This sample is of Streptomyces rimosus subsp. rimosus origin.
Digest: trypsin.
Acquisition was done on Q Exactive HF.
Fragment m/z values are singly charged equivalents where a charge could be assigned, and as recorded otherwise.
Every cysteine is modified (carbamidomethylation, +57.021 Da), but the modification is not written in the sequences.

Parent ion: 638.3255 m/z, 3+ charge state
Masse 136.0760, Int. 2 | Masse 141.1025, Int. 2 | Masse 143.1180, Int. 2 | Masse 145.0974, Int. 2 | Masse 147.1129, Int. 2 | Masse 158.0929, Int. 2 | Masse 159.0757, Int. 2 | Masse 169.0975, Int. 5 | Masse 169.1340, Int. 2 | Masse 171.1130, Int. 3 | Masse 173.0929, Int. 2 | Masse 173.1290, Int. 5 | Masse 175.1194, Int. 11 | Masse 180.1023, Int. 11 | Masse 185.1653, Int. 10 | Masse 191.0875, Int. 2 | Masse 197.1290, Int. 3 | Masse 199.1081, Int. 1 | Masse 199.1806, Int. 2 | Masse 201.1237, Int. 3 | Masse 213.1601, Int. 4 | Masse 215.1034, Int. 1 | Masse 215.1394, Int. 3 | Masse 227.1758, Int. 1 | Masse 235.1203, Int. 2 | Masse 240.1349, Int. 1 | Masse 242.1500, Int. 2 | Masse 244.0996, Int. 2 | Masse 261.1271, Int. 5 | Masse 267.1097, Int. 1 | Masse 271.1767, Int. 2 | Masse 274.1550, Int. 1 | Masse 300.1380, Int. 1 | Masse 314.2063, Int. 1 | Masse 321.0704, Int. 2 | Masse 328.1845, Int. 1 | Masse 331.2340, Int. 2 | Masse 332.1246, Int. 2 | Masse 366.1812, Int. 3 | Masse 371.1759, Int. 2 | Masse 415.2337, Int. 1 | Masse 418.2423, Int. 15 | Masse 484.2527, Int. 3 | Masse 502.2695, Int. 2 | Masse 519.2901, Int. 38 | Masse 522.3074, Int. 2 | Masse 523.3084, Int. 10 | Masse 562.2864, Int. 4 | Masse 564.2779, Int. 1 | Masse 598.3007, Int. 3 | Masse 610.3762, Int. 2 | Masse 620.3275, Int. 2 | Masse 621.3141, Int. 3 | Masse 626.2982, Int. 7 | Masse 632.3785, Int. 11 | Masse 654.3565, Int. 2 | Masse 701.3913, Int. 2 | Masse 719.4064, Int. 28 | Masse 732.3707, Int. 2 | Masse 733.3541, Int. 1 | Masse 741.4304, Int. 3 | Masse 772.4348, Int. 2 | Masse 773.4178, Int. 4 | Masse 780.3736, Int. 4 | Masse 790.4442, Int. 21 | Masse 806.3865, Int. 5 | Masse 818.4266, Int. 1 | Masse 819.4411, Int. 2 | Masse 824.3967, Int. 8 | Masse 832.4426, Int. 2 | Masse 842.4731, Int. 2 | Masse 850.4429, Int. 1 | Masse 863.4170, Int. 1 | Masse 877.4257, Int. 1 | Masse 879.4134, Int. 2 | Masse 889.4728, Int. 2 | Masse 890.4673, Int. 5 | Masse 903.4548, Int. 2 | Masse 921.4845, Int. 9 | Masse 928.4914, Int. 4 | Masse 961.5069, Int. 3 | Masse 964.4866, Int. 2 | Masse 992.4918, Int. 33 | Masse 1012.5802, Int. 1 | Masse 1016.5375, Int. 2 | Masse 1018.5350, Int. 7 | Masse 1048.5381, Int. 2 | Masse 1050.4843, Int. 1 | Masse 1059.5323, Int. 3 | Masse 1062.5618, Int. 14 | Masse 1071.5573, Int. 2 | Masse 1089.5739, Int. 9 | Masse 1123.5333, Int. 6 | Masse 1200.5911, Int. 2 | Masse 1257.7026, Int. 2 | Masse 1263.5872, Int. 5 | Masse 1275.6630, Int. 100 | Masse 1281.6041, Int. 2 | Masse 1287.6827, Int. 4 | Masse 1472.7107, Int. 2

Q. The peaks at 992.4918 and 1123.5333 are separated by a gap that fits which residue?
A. Here the gap is 131.0415, a match for methionine (M) with its residue mass of 131.0405.

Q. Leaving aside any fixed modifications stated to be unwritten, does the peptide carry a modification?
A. Yes, oxidation on M2.

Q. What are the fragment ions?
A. y1 (175.1194), y4 (418.2423), y5 (519.2901), y6 (632.3785), y7 (719.4064), y8 (790.4442), y9 (921.4845), y11 (1089.5739), y13 (1287.6827), b2 (261.1271), b5 (626.2982), b7 (824.3967), b9 (992.4918), b10 (1123.5333), b12 (1281.6041), y1-NH3 (158.0929), y7-H2O (701.3913), y8-H2O (772.4348), y8-NH3 (773.4178), y11-H2O (1071.5573), b2-CH4SO (197.1290), b7-H2O (806.3865), b9-CH4SO (928.4914), b10-CH4SO (1059.5323), b12-H2O (1263.5872), a5 (598.3007), int PA-CO (141.1025), int AS (159.0757), int PA (169.0975), int PT-CO (171.1130), int SI-CO (173.1290), int PT (199.1081), int SI (201.1237), int IT (215.1394), int HP (235.1203), int EH (267.1097), int PAM (300.1380), int VEH (366.1812), int PAMA (371.1759)

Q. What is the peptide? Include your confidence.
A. LM[Oxidation]VEHPTPAMASITGSVR
Confidence: 99%

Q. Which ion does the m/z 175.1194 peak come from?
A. m/z 175.1194: y1, the last residue (R), charge 1+.

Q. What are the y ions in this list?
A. y1, y4, y5, y6, y7, y8, y9, y11 and y13.